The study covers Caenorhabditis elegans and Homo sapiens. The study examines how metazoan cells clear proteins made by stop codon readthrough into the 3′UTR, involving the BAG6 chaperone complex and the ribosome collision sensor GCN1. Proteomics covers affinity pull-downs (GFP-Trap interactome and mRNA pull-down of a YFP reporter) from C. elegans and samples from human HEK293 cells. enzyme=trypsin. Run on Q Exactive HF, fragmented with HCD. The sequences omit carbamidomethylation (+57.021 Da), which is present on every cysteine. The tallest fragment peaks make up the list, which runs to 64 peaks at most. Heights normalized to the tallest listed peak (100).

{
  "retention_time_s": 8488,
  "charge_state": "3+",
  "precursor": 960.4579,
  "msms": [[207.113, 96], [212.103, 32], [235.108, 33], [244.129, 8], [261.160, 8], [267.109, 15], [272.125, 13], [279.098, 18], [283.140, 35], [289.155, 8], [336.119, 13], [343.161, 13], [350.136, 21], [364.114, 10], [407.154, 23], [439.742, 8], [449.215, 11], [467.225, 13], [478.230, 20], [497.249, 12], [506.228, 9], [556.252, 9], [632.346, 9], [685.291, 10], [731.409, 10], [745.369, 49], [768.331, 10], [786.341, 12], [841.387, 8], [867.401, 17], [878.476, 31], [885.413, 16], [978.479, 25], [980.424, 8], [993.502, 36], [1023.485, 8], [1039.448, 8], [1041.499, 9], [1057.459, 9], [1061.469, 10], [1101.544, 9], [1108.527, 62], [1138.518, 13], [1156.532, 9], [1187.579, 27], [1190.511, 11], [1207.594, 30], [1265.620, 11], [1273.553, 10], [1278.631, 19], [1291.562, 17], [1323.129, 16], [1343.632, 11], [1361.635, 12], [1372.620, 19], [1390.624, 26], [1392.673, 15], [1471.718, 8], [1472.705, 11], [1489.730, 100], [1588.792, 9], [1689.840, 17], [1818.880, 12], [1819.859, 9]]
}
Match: AYDGVGDFVHETVPNAVDDFVREAEK, 0.99
PTMs: none | Bond coverage: 18 of 25 | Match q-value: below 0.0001 | From protein: Reticulon-like protein (ret-1, G5EDI2) | Taxon: Caenorhabditis elegans | Measured neutral mass: 2878.352 Da
Ions assigned: 207.11 a2, 212.10 int. PN, 235.11 b2, 267.11 int. HE, 272.13 int. DGV, 279.10 int. YD, 283.14 int. PNA, 336.12 int. YDG, 350.14 b3, 407.15 b4, 439.74 y7 2+, 467.23 int. VHET, 478.23 a5, 497.25 y8 2+, 506.23 b5, 632.35 y5, 731.41 y6, 745.37 y13 2+, 878.48 y7, 978.48 y17 2+, 993.50 y8, 1061.47 b10, 1101.54 y19 2+, 1108.53 y9, 1187.58 y21 2+, 1190.51 b11, 1207.59 y10, 1265.62 y23 2+, 1273.55 b12-H2O, 1278.63 y11, 1291.56 b12, 1323.13 y24 2+, 1372.62 b13-H2O, 1390.62 b13, 1392.67 y12, 1471.72 y13-H2O, 1472.71 y13-NH3, 1489.73 y13, 1588.79 y14, 1689.84 y15, 1818.88 y16